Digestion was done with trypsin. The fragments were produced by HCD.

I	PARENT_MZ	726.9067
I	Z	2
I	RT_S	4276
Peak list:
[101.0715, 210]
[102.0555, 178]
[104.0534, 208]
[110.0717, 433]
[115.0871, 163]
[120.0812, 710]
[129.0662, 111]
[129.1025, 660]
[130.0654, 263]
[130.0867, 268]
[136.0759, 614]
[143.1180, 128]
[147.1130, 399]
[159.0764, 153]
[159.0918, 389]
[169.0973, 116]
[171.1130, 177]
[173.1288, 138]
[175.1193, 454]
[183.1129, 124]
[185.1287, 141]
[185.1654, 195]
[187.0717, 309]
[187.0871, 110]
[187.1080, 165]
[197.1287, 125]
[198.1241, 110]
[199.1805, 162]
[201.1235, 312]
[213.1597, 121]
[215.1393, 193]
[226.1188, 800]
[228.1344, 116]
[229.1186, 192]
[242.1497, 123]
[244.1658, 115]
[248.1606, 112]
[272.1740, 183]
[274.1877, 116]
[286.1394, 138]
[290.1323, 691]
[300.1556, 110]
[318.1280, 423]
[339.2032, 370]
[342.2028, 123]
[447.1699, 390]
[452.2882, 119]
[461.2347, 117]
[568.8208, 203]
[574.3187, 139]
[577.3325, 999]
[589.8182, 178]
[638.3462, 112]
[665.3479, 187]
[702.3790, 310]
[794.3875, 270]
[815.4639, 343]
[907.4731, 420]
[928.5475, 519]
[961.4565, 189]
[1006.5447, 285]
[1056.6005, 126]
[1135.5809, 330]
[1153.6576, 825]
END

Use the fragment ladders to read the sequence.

Given a precursor m/z of 726.9067 and a charge of 2+, the neutral mass equals 1451.799 Da.

y fragments, read from the C-terminus, starting with one water and one proton (19.018):
y1 147.1130: +128.0952 = K
y 461.2347: +314.1217 = a gap consistent with Q + W
y 574.3187: +113.0840 = L/I
y 702.3790: +128.0603 = Q
y 815.4639: +113.0849 = L/I
y 928.5475: +113.0836 = L/I
y 1056.6005: +128.0530 = Q
y 1153.6576: +97.0571 = P
Difference between MH+ and the last y ion: 299.15 = a gap consistent with L/I + W

b ladder (N-terminus first), start = proton (1.007):
b 187.0717: +186.0644 = a gap consistent with W, or A + D, or E + G
b 300.1556: +113.0839 = L/I
b 638.3462: +338.1906 = a gap, left open

So far the sequence reads [gap 186.0644]LPQLLQL[gap 314.1217]K, with masses in place of the unread parts. Any L could be I.

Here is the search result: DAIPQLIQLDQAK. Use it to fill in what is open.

186.0644: DA, 186.064 by calculation
314.1217: DQA, 314.123 by calculation
Calculated mass 1451.798 Da; observed 1451.799 Da.

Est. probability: 0.99
Fragment annotation: y10 2+ at 577.3325, y10 at 1153.6576, y1-H2O at 129.1025, y8 at 928.5475, y1 at 147.1130, internal-IPQ at 339.2032, y7 at 815.4639, y2-NH3 at 201.1235, y6 at 702.3790, b2 at 187.0717, y1-NH3 at 130.0867, Imm-Q at 101.0715, y10-NH3 2+ at 568.8208, a2 at 159.0764, y5 at 574.3187, y9 at 1056.6005, internal-IPQL at 452.2882, y4 at 461.2347, b6 at 638.3462, b3 at 300.1556